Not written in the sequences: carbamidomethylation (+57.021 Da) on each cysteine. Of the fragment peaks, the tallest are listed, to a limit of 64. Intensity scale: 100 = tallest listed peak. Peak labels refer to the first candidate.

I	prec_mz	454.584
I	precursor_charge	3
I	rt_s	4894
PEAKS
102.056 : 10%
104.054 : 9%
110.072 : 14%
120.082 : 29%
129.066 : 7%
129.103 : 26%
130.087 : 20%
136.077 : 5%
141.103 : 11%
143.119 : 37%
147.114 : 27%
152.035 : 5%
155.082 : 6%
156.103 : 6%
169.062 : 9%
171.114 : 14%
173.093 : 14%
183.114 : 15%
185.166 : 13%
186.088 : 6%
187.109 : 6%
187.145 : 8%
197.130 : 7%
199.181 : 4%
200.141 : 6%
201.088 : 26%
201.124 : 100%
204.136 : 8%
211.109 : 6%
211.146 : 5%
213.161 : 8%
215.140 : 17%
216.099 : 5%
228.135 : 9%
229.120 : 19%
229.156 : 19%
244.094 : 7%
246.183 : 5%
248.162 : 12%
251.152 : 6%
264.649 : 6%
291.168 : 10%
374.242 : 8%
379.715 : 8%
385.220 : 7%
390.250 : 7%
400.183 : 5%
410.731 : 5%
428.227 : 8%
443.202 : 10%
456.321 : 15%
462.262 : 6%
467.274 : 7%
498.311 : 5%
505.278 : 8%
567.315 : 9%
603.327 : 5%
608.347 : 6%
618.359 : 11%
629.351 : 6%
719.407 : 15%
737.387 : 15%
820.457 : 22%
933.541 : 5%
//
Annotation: [(201.12, "a(2)+"), (147.11, "y(1)+"), (129.10, "y(1)-H2O+"), (820.46, "y(7)+"), (130.09, "y(1)-NH3+"), (229.12, "b(2)+"), (719.41, "y(6)+"), (618.36, "y(5)+"), (102.06, "imm(E)"), (567.32, "y(10)++"), (505.28, "y(4)+"), (390.25, "y(3)+"), (385.22, "int LDR"), (467.27, "y(8)++"), (211.11, "b(2)-H2O+"), (933.54, "y(8)+"), (410.73, "y(7)++")]
What it could be:
* DLAEITTLDRSK (prob. 99%)
PTMs: none
Chemical formula: C57H100N16O22
Calculated mass: 1360.7198 Da
Matched intensity: 39%
Bond coverage: 8 of 11
Protein: Endoplasmic reticulum resident protein 44 (ERP44, Q9BS26)
Location: 149-160
Taxon: Homo sapiens
Observed mass: 1360.730 Da

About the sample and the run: The biological source of the sample is Homo sapiens. The peptides result from digestion with trypsin. Precursors were fragmented using HCD.